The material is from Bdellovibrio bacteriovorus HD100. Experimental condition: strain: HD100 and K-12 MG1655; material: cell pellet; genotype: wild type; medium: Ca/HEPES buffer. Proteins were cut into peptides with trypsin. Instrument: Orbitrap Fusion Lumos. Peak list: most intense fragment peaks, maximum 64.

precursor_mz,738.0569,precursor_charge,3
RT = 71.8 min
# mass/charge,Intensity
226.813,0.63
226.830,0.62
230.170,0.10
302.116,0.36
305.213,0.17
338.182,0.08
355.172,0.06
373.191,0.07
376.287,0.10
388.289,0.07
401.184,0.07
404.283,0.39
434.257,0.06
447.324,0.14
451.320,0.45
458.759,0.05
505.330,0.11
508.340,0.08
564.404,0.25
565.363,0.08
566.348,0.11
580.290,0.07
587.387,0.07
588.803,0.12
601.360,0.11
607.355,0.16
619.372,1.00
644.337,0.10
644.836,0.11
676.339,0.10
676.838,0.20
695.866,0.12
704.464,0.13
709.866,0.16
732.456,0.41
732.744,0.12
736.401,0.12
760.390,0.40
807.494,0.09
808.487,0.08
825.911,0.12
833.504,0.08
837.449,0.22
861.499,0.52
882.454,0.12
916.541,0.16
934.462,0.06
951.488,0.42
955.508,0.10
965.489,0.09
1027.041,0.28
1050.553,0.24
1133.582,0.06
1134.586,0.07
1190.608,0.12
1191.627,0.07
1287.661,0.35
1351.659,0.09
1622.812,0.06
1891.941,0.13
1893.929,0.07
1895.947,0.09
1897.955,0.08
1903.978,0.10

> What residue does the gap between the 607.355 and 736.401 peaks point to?
A residue mass of 129.043, that of glutamate (E), matches the observed gap of 129.046.

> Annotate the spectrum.
internal-PGM(ox) 302.12, cleaved tag 305.21, a1 376.29, internal-PGM(ox)V 401.18, b1 404.28, b2 505.33, b3-H2O 601.36, y5 607.36, b3 619.37, y12-CH4SO²⁺ 644.34, y12-CH4SO²⁺ M+1 644.84, y12²⁺ 676.34, a4 704.46, b4 732.46, y6 736.40, a5 833.50, y7 837.45, b5 861.50, y8-NH3 934.46, y8 951.49, y9 1050.55, y11-CH4SO 1190.61, y12-CH4SO 1287.66, y12 1351.66

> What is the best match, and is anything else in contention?
(tmtpro)-VTNIEPGM(ox)VNTEFSVVR
Confidence in the match: 99%

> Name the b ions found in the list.
b1, b2, b3, b4 and b5.